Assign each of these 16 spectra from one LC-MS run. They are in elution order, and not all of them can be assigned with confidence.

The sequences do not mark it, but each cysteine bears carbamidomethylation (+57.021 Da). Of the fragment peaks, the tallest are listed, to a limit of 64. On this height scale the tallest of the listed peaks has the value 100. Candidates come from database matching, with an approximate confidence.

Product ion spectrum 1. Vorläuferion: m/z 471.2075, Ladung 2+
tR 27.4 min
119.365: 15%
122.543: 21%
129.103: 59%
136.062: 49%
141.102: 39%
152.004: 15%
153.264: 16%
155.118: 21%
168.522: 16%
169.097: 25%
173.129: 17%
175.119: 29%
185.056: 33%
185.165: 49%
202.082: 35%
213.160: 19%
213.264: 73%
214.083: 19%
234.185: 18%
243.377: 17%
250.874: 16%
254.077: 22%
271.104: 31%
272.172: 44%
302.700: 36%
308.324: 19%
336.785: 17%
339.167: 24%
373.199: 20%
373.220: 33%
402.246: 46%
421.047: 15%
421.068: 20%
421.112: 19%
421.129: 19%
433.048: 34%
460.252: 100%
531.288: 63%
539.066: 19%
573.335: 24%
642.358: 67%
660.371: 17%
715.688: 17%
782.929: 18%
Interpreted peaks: 175.119 [y1 +R], 272.172 [y2 +P], 373.220 [y3 +T], 460.252 [y4 +S], 573.335 [y5 +L], 202.082 [b2 +SN], 642.358 [y6-H3PO4], 185.056 [b2-NH3], 271.104 [b3-H3PO4]
Peptide matches:
1. SNS[Phospho]LSTPR (98%)
Modified residues: phosphorylation on S3; Mass error: -1.1 ppm; Bonds covered: 6 of 7; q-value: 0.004; Residues whose order the peaks leave open: S1-N2

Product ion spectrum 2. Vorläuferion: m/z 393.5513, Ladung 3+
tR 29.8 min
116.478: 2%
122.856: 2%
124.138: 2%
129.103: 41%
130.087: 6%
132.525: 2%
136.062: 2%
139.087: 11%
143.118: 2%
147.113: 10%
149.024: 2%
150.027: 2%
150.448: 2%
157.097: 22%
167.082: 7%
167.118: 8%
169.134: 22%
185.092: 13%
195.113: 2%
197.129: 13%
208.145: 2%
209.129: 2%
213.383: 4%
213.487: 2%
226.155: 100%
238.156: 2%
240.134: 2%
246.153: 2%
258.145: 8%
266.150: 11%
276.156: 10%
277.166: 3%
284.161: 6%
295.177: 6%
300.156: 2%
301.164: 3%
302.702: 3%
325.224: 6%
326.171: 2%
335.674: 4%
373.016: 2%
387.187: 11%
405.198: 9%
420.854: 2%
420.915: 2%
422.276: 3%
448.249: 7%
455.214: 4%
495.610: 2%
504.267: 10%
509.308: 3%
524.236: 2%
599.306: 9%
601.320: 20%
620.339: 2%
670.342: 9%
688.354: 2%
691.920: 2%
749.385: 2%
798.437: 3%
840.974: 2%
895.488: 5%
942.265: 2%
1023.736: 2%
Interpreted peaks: 147.113 [y1 +K], 276.156 [y2 +E], 405.198 [y3 +E], 504.267 [y4 +V], 601.320 [y5 +P], 301.164 [y5++], 670.342 [y6 +S[Dehydrated]], 335.674 [y6++], 798.437 [y7 +K], 895.488 [y8 +P], 448.249 [y8++], 185.092 [b2 +SP], 284.161 [b3 +V], 509.308 [b5 +PK], 129.103 [y1-H2O], 130.087 [y1-NH3], 258.145 [y2-H2O], 387.187 [y3-H2O], 167.082 [b2-H2O], 266.150 [b3-H2O], 246.153 [b5-H2O++], 157.097 [a2], 277.166 [PKS[Dehydrated]-H2O internal], 295.177 [PKS[Dehydrated] internal], 325.224 [VPK internal], 326.171 [PVE internal], 422.276 [PVPK internal], 455.214 [PVEE internal], 620.339 [PKS[Dehydrated]PVE internal]
Peptide matches:
1. SPVPKS[Dehydrated]PVEEK (90%)
Modified residues: dehydration on S6; Mass error: -1.9 ppm; Bonds covered: 9 of 10; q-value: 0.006; Residues whose order the peaks leave open: S1-P2

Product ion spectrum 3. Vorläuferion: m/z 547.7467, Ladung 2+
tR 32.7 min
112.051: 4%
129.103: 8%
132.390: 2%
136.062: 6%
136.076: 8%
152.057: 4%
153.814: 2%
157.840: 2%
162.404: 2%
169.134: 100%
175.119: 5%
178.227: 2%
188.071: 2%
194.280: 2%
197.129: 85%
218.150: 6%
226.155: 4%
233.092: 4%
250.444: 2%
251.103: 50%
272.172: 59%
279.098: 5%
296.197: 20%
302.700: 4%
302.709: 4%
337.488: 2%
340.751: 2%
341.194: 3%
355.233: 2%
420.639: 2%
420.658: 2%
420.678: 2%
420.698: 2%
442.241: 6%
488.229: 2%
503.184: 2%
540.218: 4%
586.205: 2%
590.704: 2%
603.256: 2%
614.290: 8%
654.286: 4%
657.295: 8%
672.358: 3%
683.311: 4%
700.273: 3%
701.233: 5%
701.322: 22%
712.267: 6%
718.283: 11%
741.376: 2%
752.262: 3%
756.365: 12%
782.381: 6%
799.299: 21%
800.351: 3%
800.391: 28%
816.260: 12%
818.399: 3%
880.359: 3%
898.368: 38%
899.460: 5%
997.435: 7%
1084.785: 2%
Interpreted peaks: 175.119 [y1 +R], 272.172 [y2 +P], 540.218 [y4 +TS[Phospho]], 712.267 [y6 +GD], 799.299 [y7 +S], 898.368 [y8 +V], 997.435 [y9 +V], 197.129 [b2 +PV], 296.197 [b3 +V], 341.194 [y3-H3PO4], 442.241 [y4-H3PO4], 614.290 [y6-H3PO4], 701.322 [y7-H3PO4], 800.391 [y8-H3PO4], 880.359 [y8-H2O], 899.460 [y9-H3PO4], 169.134 [a2]
Peptide matches:
1. PVVSGDTS[Phospho]PR (95%)
Modified residues: phosphorylation on S8; Mass error: -1.5 ppm; Bonds covered: 7 of 9; Residues whose order the peaks leave open: G5-D6, T7-S8

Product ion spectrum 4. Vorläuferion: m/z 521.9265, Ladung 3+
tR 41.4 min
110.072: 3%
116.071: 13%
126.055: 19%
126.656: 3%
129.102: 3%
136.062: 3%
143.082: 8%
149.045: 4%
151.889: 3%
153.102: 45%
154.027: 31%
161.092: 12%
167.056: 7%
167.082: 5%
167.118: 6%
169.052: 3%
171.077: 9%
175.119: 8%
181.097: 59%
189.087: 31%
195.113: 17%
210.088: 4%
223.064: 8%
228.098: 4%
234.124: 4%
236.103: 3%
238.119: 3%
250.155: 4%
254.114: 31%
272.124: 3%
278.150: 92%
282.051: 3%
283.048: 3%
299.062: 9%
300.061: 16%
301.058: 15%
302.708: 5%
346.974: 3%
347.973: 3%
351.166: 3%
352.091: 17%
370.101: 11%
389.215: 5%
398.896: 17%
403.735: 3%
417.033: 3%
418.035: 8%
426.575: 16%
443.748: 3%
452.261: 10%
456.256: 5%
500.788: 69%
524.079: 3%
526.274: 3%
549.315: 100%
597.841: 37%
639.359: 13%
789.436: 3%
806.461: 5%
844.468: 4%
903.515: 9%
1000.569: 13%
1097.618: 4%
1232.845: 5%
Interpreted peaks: 175.119 [y1 +R], 456.256 [y4 +PPS], 806.461 [y7 +PPR], 403.735 [y7++], 903.515 [y8 +P], 452.261 [y8++], 1000.569 [y9 +P], 500.788 [y9++], 1097.618 [y10 +P], 549.315 [y10++], 597.841 [y11++ +P], 398.896 [y11+++], 189.087 [b2 +ST], 370.101 [b3 +T[Phospho]], 789.436 [y7-NH3], 443.748 [y8-NH3++], 639.359 [y12-H3PO4++], 171.077 [b2-H2O], 272.124 [b3-H3PO4], 352.091 [b3-H2O], 161.092 [a2], 167.118 [PP-CO internal], 195.113 [PP internal], 389.215 [PPPP internal]
Peptide matches:
1. STT[Phospho]PPPPPPRPPSR (98%)
Modified residues: phosphorylation on T3; Mass error: -1.9 ppm; Bonds covered: 8 of 13; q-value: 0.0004; Residues whose order the peaks leave open: S1-T2, P8-R10, P11-S13

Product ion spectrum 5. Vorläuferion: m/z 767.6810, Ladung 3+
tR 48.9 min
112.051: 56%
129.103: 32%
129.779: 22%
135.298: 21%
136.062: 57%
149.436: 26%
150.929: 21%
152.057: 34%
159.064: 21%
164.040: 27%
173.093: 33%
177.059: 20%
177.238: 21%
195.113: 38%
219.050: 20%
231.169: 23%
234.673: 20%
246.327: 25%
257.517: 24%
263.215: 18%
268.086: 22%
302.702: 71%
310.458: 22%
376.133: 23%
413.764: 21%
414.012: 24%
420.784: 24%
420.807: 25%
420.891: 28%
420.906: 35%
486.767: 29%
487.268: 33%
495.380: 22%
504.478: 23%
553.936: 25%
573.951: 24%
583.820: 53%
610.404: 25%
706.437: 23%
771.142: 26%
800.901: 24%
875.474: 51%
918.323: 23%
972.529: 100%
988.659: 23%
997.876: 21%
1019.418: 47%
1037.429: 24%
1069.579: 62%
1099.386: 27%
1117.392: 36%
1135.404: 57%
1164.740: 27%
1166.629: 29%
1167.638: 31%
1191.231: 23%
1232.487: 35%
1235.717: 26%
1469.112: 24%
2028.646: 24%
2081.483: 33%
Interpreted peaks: 875.474 [y8], 972.529 [y9 +P], 486.767 [y9++], 1069.579 [y10 +P], 1166.629 [y11 +P], 583.820 [y11++], 1135.404 [b11], 1037.429 [b11-H3PO4], 1117.392 [b11-H2O], 487.268 [y9++ isotope], 1167.638 [y11 isotope]
Peptide matches:
1. S[Phospho]HSGTSPDNTAPPPPPPRPQPS (30%)
2. SHSGTS[Phospho]PDNTAPPPPPPRPQPS (15%)
3. SHS[Phospho]GTSPDNTAPPPPPPRPQPS (5%)
4. something else (50%)

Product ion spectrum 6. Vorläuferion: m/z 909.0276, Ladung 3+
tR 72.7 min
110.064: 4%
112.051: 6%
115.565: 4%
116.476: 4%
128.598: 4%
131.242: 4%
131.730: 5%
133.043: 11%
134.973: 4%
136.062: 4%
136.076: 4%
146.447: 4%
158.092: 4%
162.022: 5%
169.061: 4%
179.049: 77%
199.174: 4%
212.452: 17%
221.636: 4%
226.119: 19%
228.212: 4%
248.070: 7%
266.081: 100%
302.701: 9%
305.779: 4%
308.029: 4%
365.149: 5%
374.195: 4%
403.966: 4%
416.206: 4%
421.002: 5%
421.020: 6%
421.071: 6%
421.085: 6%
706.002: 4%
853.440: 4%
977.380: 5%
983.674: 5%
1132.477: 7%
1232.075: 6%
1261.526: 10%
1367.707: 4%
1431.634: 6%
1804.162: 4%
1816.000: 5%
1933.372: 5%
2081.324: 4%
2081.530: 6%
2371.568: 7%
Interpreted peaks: 179.049 [y1 +C], 266.081 [y2 +S], 365.149 [y3 +V], 977.380 [y8], 1261.526 [y11 +GQV], 1431.634 [y13 +GL], 226.119 [b2 +PQ], 248.070 [y2-H2O], 133.043 [imm(C(cam))]
Peptide matches:
1. PQACTHS[Phospho]ESSEGLGQVNHTMEVSC (30%)
2. PQACTHSES[Phospho]SEGLGQVNHTMEVSC (20%)
3. PQACT[Phospho]HSESSEGLGQVNHTMEVSC (20%)
4. PQACTHSESS[Phospho]EGLGQVNHTMEVSC (15%)

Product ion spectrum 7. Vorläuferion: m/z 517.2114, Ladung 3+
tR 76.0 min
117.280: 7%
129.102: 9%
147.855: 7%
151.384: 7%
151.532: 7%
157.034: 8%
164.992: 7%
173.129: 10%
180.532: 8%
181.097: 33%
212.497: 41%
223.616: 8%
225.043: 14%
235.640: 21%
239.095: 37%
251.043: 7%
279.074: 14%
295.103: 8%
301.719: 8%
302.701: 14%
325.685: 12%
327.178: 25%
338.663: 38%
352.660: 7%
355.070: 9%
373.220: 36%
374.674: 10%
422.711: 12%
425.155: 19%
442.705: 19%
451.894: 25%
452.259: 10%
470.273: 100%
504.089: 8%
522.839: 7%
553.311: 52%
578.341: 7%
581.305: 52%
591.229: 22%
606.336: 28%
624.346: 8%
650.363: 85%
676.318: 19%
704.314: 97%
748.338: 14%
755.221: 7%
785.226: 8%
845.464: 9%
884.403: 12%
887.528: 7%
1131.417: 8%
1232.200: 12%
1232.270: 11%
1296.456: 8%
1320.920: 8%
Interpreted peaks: 373.220 [y3 +PTR], 470.273 [y4 +P], 235.640 [y4++], 748.338 [y6 +PT[Phospho]], 374.674 [y6++], 425.155 [b3 +S[Phospho]RT], 452.259 [y4-H2O], 553.311 [y5-H3PO4], 650.363 [y6-H3PO4], 325.685 [y6-H3PO4++], 327.178 [b3-H3PO4], 591.229 [b5-H3PO4], 704.314 [b6-H3PO4], 352.660 [b6-H3PO4++], 279.074 [PT[Phospho] internal]
Peptide matches:
1. S[Phospho]RTPS[Phospho]LPT[Phospho]PPTR (65%)
2. SRT[Phospho]PS[Phospho]LPT[Phospho]PPTR (35%)

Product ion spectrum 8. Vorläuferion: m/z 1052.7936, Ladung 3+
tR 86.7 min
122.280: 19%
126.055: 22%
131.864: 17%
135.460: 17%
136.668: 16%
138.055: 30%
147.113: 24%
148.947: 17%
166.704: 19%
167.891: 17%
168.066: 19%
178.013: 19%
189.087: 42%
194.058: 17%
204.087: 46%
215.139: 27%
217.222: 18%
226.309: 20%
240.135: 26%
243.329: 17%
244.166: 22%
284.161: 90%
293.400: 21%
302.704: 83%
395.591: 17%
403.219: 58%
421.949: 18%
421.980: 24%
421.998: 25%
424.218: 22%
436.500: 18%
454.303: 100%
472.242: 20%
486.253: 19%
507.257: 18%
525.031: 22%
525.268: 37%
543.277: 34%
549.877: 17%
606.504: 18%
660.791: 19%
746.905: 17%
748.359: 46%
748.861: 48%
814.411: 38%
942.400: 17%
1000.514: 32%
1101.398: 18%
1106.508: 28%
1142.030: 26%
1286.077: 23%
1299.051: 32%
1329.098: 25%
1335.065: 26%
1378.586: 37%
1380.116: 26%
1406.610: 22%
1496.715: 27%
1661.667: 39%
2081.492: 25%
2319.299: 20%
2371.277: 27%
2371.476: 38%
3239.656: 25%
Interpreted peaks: 147.113 [y1 +K], 454.303 [y4 +PPI], 814.411 [y7 +EAC], 1000.514 [y9 +SV], 748.359 [y14++], 189.087 [b2 +TS], 403.219 [b4 +IT], 1661.667 [b16], 284.161 [b3-H2O], 472.242 [b5-H2O], 543.277 [b6-H2O], 748.861 [y14++ isotope]
Peptide matches:
1. TSITSASEAS[Phospho]PEHGPEPGPEDSVEACPPIK (55%)
2. something else (45%)

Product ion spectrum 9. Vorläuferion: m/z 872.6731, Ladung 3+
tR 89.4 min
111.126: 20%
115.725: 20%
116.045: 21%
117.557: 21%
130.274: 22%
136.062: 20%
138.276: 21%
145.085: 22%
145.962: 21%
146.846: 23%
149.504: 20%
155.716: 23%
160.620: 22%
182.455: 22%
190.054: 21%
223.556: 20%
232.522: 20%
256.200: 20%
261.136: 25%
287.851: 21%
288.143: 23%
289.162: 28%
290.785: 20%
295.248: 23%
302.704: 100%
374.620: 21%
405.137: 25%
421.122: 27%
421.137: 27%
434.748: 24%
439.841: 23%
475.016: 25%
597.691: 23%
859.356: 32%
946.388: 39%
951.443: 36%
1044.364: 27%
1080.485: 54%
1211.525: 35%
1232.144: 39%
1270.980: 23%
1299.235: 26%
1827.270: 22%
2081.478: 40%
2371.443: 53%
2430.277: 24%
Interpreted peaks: 289.162 [y3 +GGR], 145.085 [y3++], 1044.364 [y10], 951.443 [b8], 1080.485 [b9 +E], 1211.525 [b10 +M], 859.356 [y9-H3PO4], 946.388 [y10-H3PO4], 421.137 [MSSD internal]
Peptide matches:
1. IHDLEDDLEMSSDASDAS[Phospho]GEEGGR via the M+1 peak (80%)
2. something else (20%)

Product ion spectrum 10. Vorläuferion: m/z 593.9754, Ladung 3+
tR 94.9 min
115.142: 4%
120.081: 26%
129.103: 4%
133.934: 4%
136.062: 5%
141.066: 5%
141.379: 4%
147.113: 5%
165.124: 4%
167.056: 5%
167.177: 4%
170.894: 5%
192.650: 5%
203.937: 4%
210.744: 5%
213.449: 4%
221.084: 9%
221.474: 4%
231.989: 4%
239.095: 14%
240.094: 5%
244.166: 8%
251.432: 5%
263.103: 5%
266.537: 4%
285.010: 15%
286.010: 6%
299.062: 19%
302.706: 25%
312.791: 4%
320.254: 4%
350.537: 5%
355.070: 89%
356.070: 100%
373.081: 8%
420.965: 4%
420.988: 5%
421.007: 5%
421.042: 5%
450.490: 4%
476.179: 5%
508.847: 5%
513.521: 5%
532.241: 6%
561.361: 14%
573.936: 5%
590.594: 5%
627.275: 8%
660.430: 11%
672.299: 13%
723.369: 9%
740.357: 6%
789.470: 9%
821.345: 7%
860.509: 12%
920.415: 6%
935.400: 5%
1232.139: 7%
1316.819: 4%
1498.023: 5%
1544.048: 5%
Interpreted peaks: 147.113 [y1 +K], 561.361 [y5], 660.430 [y6 +V], 789.470 [y7 +E], 860.509 [y8 +A], 821.345 [b7], 920.415 [b8 +V], 129.103 [y1-H2O], 723.369 [b7-H3PO4]
Peptide matches:
1. S[Phospho]PVKEEAVAEVVTITK (90%)
Modified residues: phosphorylation on S1; Mass error: -1.3 ppm; Bonds covered: 6 of 15; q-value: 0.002; Residues whose order the peaks leave open: S1-A7, V12-T15

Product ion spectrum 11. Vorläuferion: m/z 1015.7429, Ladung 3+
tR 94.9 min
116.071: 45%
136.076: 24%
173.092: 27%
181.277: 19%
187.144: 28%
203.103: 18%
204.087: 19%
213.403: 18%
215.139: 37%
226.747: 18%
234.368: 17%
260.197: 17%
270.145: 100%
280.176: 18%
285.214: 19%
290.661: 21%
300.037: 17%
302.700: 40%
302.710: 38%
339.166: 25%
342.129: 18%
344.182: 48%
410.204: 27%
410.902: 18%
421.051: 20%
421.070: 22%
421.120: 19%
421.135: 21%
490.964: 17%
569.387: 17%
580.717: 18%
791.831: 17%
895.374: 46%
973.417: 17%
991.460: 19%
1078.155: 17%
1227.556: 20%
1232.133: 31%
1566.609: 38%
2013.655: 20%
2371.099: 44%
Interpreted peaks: 116.071 [y1 +P], 173.092 [y2 +G], 270.145 [y3 +P], 895.374 [b8], 1566.609 [b15], 339.166 [y4-H3PO4], 410.204 [y5-H3PO4], 342.129 [PED internal]
Peptide matches:
1. NSHELGPCPEDGSDAPLEDSTADAAAS[Phospho]PGP via the M+1 peak (55%)
2. something else (45%)

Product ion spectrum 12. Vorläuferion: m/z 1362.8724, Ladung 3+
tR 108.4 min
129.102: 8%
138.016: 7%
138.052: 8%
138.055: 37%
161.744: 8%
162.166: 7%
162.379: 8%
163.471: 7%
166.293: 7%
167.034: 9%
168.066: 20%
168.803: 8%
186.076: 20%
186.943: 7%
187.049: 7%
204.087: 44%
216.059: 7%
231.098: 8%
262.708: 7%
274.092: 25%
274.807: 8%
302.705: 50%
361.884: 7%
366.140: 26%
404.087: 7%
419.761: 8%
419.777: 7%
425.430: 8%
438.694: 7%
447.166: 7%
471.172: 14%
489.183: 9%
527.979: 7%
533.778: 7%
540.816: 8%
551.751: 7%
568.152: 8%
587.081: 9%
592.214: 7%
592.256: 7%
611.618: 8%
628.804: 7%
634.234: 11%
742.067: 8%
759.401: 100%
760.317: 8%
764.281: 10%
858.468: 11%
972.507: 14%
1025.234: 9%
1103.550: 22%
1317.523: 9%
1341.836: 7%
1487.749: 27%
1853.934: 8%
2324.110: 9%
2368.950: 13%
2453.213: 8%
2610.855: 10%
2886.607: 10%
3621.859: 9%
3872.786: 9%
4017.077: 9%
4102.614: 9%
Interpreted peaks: 759.401 [y7], 858.468 [y8 +V], 972.507 [y9 +N], 1103.550 [y10 +M], 1487.749 [y14], 489.183 [b4], 471.172 [b4-H2O], 634.234 [b5-H2O], 231.098 [a2]
Peptide matches:
1. EETEYEYS[Phospho]GSEEEDDSHGEEGEPSSIMNVPGESTLR via the M+2 peak (20%)
2. EETEYEYSGSEEEDDS[Phospho]HGEEGEPSSIMNVPGESTLR via the M+2 peak (15%)
3. EETEYEY[Phospho]SGSEEEDDSHGEEGEPSSIMNVPGESTLR via the M+2 peak (10%)
4. EETEYEYSGS[Phospho]EEEDDSHGEEGEPSSIMNVPGESTLR via the M+2 peak (10%)
5. something else (45%)

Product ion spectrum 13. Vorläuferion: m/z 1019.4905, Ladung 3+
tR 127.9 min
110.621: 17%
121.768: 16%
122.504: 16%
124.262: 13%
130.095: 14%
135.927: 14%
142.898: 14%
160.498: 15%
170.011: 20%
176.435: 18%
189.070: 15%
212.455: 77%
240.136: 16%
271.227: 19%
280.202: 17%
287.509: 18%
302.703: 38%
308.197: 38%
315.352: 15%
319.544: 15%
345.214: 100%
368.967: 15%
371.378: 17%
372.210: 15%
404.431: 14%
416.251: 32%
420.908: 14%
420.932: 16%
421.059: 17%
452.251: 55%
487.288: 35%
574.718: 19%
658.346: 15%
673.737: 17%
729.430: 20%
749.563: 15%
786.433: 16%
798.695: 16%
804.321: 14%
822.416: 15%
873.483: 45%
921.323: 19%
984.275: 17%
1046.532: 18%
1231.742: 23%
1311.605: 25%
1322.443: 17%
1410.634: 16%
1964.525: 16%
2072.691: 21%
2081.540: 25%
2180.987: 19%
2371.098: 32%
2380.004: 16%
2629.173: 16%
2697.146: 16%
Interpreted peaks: 345.214 [y3 +PTK], 416.251 [y4 +A], 487.288 [y5 +A], 786.433 [y8 +AEV], 452.251 [b5], 873.483 [b10], 240.136 [AAP internal], 308.197 [PPL internal]
Peptide matches:
1. GSPPLPAGPVPSQDITLS[Phospho]SEEEAEVAAPTK via the M+2 peak (25%)
2. GSPPLPAGPVPSQDITLSS[Phospho]EEEAEVAAPTK via the M+2 peak (25%)
3. something else (50%)

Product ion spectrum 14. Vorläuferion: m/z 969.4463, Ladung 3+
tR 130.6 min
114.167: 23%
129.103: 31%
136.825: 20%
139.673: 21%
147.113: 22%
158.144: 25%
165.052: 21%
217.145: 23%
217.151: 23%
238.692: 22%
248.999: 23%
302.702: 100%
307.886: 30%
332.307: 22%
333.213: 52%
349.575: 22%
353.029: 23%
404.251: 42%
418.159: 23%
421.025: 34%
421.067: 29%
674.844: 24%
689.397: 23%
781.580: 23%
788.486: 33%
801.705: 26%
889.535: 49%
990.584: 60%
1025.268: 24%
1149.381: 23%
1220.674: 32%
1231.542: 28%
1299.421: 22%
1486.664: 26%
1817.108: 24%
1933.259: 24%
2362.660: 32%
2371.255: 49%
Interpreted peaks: 147.113 [y1 +K], 333.213 [y3 +SV], 404.251 [y4 +A], 788.486 [y8], 889.535 [y9 +T], 990.584 [y10 +T], 1220.674 [y12 +TE], 129.103 [y1-H2O], 418.159 [NTSN[Deamidated] internal]
Peptide matches:
1. T[Phospho]SSLSPGLNTSN[Deamidated]GDGSETETTSAILASVK via the M+1 peak (45%)
2. TSSLS[Phospho]PGLNTSNGDGSETETTSAILASVK via the M+2 peak (20%)
3. T[Phospho]SSLSPGLN[Deamidated]TSNGDGSETETTSAILASVK via the M+1 peak (10%)
4. TSS[Phospho]LSPGLNTSNGDGSETETTSAILASVK via the M+2 peak (5%)
5. something else (20%)

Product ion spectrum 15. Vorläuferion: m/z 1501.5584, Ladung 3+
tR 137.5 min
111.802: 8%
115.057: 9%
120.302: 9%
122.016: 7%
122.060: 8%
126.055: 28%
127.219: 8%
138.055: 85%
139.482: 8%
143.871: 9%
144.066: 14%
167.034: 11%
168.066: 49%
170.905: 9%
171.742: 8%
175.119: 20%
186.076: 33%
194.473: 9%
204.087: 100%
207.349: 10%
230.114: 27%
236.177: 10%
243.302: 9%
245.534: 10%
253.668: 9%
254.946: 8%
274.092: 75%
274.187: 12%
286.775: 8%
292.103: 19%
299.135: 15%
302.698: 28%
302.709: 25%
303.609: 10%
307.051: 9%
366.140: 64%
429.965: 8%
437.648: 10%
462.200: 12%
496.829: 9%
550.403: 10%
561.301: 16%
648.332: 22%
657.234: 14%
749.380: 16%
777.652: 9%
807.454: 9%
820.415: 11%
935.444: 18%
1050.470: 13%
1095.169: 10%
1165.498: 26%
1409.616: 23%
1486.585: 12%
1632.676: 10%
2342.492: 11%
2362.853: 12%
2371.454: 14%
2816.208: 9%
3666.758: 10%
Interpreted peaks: 175.119 [y1 +R], 274.187 [y2 +V], 561.301 [y5 +GTE], 648.332 [y6 +S], 749.380 [y7 +T], 820.415 [y8 +A], 935.444 [y9 +D], 1050.470 [y10 +D], 1165.498 [y11 +D], 1409.616 [y13 +PF], 230.114 [b2 +TQ], 657.234 [b5 +S[Phospho]YP], 299.135 [b3-H3PO4], 462.200 [b4-H3PO4]
Peptide matches:
1. TQS[Phospho]YPTDWSDDESNNPFSSTDANGDS[Phospho]NPFDDDATSGTEVR via the M+1 peak (30%)
2. TQS[Phospho]YPTDWS[Phospho]DDESNNPFSSTDANGDSNPFDDDATSGTEVR via the M+1 peak (5%)
3. TQSYPTDWS[Phospho]DDESNNPFSSTDANGDS[Phospho]NPFDDDATSGTEVR via the M+1 peak (5%)
4. TQS[Phospho]YPTDWSDDESNNPFS[Phospho]STDANGDSNPFDDDATSGTEVR via the M+1 peak (5%)
5. something else (55%)

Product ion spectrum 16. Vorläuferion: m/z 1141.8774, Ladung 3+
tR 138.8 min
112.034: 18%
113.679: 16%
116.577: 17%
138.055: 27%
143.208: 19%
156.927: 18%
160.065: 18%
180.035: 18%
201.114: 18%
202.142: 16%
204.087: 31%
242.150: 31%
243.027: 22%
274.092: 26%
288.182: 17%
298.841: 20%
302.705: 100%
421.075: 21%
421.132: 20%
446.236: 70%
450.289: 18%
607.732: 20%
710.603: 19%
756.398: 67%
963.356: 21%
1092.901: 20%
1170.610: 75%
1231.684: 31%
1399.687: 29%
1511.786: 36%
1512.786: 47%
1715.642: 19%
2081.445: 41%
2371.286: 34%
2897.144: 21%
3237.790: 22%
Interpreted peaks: 446.236 [y4], 1170.610 [y11], 1511.786 [y14 +PPF], 756.398 [y14++], 242.150 [b2 +LQ], 1512.786 [y14 isotope]
Peptide matches:
1. LQYDVEDIIT[Phospho]PEPETSPPFPDLSAQLPSSR via the M+2 peak (25%)
2. LQY[Phospho]DVEDIITPEPETSPPFPDLSAQLPSSR via the M+2 peak (20%)
3. LQYDVEDIITPEPETS[Phospho]PPFPDLSAQLPSSR via the M+2 peak (10%)
4. something else (45%)

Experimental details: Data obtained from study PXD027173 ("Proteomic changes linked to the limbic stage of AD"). This sample is of Homo sapiens origin. Experimental condition: material: brain tissue, CA1 field of hippocampus; clinical group: Alzheimer's disease (Braak stage III-IV); extract: Fe(III)-IMAC phosphopeptide enrichment. enzyme=trypsin. Instrument: Q Exactive HF, HCD.